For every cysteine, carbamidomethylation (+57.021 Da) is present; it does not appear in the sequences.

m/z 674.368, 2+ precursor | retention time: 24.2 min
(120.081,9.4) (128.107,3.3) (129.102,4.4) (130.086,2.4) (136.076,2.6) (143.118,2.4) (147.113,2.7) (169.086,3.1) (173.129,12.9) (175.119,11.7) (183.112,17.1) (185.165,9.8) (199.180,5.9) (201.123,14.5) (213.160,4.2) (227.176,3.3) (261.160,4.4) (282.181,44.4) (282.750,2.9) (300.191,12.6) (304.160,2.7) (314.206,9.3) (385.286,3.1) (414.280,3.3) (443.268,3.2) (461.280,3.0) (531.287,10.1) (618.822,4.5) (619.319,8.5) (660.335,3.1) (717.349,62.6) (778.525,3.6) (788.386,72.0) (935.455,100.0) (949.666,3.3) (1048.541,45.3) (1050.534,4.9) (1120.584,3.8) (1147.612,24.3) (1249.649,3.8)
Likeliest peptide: VTVLFAGQ[+0.9840]NIER
Confidence in the match: firm
Molecular formula: C60H98N16O19 | Monoisotopic mass: 1346.7194 Da | Explained intensity: 86% | Precursor neutral mass: 1346.721 Da | Residues whose order the peaks leave open: V1-T2, N9-I10
Ion assignments: 120.08 (Imm-F) | 173.13 (a2) | 175.12 (y1) | 183.11 (b2-H2O) | 185.17 (int(VL-CO)) | 201.12 (b2) | 213.16 (int(VL)) | 261.16 (int(LF)) | 282.18 (b3-H2O) | 300.19 (b3) | 304.16 (y2) | 314.21 (int(TVL)) | 531.29 (y4) | 660.34 (y5) | 717.35 (y6) | 788.39 (y7) | 935.46 (y8) | 1048.54 (y9) | 1147.61 (y10)

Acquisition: The material is from Homo sapiens. Sample conditions: run type: fraction series; strain: HEK293; material: cells; fraction: 15. Cleavage enzyme: trypsin. Peptide fragmentation: HCD.